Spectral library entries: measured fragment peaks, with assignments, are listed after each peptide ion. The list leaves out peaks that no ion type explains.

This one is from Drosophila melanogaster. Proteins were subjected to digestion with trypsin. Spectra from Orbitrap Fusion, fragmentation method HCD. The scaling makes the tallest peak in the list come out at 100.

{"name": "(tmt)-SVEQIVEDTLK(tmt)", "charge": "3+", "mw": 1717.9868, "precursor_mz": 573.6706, "mz": [673.372, 376.276, 786.456, 545.313, 489.360, 230.170, 834.477, 705.435, 590.408, 416.271, 645.377, 816.467, 758.461, 885.525, 933.546, 317.202, 687.424, 229.118, 201.123], "intensity": [100, 80, 45, 36, 28, 26, 22, 22, 21, 15, 11, 8, 8, 8, 6, 5, 5, 4, 4], "annotation": ["b4", "y1", "b5", "b3", "y2", "tag ion", "y5", "y4", "y3", "b2", "a4", "y5-18", "a5", "b6", "y6", "b1", "y4-18", "int(VE)", "int(VE-28)"]}
Assignment confidence: 99%